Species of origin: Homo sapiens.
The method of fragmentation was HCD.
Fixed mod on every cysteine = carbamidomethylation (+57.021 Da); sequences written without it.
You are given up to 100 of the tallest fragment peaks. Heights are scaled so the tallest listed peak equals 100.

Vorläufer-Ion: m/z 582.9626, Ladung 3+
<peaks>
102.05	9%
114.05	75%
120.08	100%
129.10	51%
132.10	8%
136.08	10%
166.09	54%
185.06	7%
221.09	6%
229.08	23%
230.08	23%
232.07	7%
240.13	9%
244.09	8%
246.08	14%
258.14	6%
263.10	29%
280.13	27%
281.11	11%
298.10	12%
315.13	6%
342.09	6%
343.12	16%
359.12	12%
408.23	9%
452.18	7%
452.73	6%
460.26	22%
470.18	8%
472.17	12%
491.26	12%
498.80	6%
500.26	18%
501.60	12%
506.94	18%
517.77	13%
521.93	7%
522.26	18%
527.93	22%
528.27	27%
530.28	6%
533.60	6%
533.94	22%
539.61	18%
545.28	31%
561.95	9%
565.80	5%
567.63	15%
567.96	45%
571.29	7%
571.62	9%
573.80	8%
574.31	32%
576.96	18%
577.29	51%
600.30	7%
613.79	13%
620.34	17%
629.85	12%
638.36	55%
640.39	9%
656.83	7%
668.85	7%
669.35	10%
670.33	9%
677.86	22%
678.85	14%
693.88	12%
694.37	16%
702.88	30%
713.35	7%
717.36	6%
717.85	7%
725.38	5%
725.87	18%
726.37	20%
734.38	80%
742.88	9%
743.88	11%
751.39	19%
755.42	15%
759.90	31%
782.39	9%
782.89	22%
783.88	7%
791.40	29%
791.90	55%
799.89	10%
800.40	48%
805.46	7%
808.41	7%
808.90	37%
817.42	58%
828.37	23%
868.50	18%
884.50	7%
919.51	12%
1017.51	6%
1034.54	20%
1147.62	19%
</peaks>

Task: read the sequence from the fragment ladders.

The 3+ precursor at m/z 582.9626 corresponds to a neutral mass of 1745.866 Da.

y ions in order from the C-terminus, measured from water plus a proton (19.018):
y1 166.09: +147.07 = F
y2 280.13: +114.04 = N
y3 408.23: +128.10 = K
y 805.46: +397.23 = a gap (residues unknown)
y 919.51: +114.05 = N
y 1034.54: +115.03 = D
y 1147.62: +113.08 = L/I
The whole peptide (MH+) lies 599.25 above the last y ion, matching a gap (residues unknown)

We read the b series from the N-terminus, starting from a proton (1.007):
b1 114.05: +113.04 = A with the terminal +42.01
b2 229.08: +115.03 = D
b3 343.12: +114.04 = N
b4 472.17: +129.05 = E
b6 713.35: +241.18 = a mass that would fit K + L/I
b7 828.37: +115.02 = D

Across the two ladders, b 472.17 to the complement of y 1147.62: 128.09 = K

Reading, N- to C-terminus: (ac)-ADNEKLDN[397.23]KNF (unresolved stretches are given as masses). I and L are not distinguished.

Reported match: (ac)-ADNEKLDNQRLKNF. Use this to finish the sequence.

QRL weighs 397.244, for the gap of 397.23.
Whole peptide: calculated 1745.870 Da, measured 1745.866.

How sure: 99%
Fragment annotation: 102.05 E immonium, 114.05 b1, 120.08 F immonium, 166.09 y1, 229.08 b2, 230.08 internal-DN, 240.13 internal-EK-H2O, 244.09 internal-NE, 258.14 internal-EK, 263.10 y2-NH3, 280.13 y2, 315.13 a3, 343.12 b3, 359.12 internal-DNE, 408.23 y3, 460.26 y7++, 472.17 b4, 506.94 y12+++, 517.77 y8++, 545.28 y13+++, 565.80 y9-NH3++, 574.31 y9++, 576.96 precursor-H2O+++, 577.29 precursor-NH3+++, 613.79 b10++, 629.85 y10-NH3++, 638.36 y10++, 670.33 b11++, 693.88 y11-H2O++, 694.37 y11-NH3++, 702.88 y11++, 713.35 b6, 725.38 b12-H2O++, 725.87 b12-NH3++, 726.37 b12-NH3++ 13C, 734.38 b12++, 751.39 y12-NH3++, 759.90 y12++, 782.39 b13-H2O++, 782.89 b13-NH3++, 791.40 b13++, 791.90 b13++ 13C, 805.46 y6, 808.41 y13-H2O++, 808.90 y13-NH3++, 817.42 y13++, 828.37 b7, 919.51 y7, 1017.51 y8-NH3, 1034.54 y8, 1147.62 y9